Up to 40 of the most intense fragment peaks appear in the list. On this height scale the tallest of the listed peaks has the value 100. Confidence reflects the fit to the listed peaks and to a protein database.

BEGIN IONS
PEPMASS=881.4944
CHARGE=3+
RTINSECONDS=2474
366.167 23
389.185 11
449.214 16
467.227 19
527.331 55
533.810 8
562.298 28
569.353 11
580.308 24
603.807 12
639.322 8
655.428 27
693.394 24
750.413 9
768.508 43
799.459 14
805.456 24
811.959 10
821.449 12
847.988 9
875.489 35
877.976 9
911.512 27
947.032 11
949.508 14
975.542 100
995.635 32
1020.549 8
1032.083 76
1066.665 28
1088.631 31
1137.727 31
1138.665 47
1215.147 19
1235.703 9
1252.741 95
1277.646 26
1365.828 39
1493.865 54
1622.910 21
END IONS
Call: EVHTLIGAGAAEGAIDAANILKPALAR
Probability correct: 99%
Molecular formula: C116H196N34O36
Calculated monoisotopic mass: 2641.4551 Da
Error: +2.4 ppm
Explained intensity: 84%
Bond coverage: 18 of 26
Precursor neutral mass: 2641.461 Da
Residues the ladder does not order: E1-V2, H3-T4, G9-A10, N19-I20, P23-R27
Peak assignments:
527.331,y5
655.428,y6
768.508,y7
995.635,y9
1066.665,y10
569.353,y11^2+
1252.741,y12
1365.828,y13
1493.865,y15
1622.910,y16
811.959,y16^2+
911.512,y19^2+
947.032,y20^2+
975.542,y21^2+
1032.083,y22^2+
1088.631,y23^2+
805.456,y25^3+
467.227,b4
580.308,b5
693.394,b6
750.413,b7
821.449,b8
949.508,b10
1020.549,b11
603.807,b13^2+
1277.646,b14
639.322,b14^2+
1235.703,y12-NH3
449.214,b4-H2O
562.298,b5-H2O
875.489,parent-H2O^3+

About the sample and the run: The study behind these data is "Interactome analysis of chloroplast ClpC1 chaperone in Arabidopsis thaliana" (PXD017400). The biological material was derived from Arabidopsis thaliana. The digest was prepared with trypsin. Note that the instrument was Q Exactive.